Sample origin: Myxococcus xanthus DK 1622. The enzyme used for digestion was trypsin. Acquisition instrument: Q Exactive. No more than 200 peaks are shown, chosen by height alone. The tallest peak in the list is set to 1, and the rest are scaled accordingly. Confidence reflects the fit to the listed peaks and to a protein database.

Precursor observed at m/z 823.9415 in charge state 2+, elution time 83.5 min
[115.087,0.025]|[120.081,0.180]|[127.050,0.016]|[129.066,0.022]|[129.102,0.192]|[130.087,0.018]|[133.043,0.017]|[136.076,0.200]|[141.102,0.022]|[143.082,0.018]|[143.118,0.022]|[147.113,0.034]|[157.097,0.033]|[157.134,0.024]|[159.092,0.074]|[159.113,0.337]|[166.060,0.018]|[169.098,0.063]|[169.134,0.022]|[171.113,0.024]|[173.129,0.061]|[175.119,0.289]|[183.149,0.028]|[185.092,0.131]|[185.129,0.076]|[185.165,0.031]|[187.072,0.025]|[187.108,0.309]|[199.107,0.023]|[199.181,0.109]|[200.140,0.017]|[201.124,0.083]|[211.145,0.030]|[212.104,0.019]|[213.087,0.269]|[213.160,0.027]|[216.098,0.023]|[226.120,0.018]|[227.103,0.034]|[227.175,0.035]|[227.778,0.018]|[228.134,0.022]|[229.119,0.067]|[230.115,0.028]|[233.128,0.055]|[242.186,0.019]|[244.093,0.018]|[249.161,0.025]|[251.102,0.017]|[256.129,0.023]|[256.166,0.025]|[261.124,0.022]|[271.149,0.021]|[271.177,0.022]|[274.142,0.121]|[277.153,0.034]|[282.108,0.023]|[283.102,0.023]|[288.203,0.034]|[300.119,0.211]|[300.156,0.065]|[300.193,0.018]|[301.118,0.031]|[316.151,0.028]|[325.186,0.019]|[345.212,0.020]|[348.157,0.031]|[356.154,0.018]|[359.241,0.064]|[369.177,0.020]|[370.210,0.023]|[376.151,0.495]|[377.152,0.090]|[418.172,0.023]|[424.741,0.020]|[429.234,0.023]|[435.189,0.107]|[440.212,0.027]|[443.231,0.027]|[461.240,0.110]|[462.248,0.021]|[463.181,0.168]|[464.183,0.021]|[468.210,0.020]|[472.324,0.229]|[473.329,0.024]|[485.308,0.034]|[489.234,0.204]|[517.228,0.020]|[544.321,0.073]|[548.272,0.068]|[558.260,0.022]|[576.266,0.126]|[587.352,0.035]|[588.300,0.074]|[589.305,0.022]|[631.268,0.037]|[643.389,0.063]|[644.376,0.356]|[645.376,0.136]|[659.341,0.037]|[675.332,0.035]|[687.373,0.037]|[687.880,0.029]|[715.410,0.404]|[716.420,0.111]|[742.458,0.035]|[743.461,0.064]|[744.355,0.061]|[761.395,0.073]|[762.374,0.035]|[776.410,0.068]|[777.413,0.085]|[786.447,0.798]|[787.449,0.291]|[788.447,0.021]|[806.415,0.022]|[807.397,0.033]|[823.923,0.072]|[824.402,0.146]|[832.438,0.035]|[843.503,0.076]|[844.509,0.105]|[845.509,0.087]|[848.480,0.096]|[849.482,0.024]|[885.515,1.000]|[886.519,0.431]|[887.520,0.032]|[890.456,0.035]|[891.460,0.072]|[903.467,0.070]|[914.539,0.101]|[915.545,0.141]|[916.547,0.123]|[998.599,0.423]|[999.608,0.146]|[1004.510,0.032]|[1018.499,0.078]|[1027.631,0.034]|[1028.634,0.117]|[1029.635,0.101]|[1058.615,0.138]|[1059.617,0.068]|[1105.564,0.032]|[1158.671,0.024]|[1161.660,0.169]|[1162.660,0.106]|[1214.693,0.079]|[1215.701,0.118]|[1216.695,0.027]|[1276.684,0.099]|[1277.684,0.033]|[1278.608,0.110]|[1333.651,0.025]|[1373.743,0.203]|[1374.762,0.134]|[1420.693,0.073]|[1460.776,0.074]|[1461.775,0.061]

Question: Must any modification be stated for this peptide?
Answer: No reportable modification.

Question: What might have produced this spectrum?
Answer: SVSPDYIVAAGDLALR
Match confidence: 99%

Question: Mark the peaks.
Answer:
ion	m/z
int AG	129.066
Imm-Y	136.076
int VA-CO	143.118
int SP-CO	157.097
int LA-CO	157.134
a(2)	159.113
b(2)-H2O	169.098
int VA	171.113
y(1)	175.119
int SP	185.092
int LA	185.129
int IV-CO	185.165
b(2)	187.108
int DL-CO	201.124
int PD	213.087
int IV	213.160
int DL	229.119
int AGD	244.093
int YI-CO	249.161
b(3)-H2O	256.129
y(2)-NH3	271.177
b(3)	274.142
int YI	277.153
int SPD-H2O	282.108
y(2)	288.203
int SPD	300.119
int DLA	300.156
y(3)	359.241
int PDY	376.151
int PDY isotope	377.152
int SPDY	463.181
int SPDY isotope	464.183
b(5)-H2O	468.210
y(4)	472.324
y(4) isotope	473.329
int PDYI	489.234
y(5)	587.352
int PDYIV	588.300
int PDYIV isotope	589.305
b(6)-H2O	631.268
y(6)	644.376
y(6) isotope	645.376
int PDYIVA	659.341
y(13)^2	687.373
y(13)^2 isotope	687.880
y(7)	715.410
y(7) isotope	716.420
b(7)-H2O	744.355
b(7)	762.374
y(8)	786.447
y(8) isotope	787.449
y(8) 2nd isotope	788.447
y(9)	885.515
y(9) isotope	886.519
y(9) 2nd isotope	887.520
y(10)	998.599
y(10) isotope	999.608
y(11)	1161.660
y(11) isotope	1162.660
y(12)	1276.684
y(12) isotope	1277.684
y(13)	1373.743
y(14)	1460.776
y(14) isotope	1461.775
Probably co-isolated: AALALVGHSDC[Carbamidomethyl]VPYDAAWTDALR (3+), giving b(2) 143.082, b(3) 256.166, y(6) 761.395, y(8) 903.467, y(9) 1018.499, y(11) 1278.608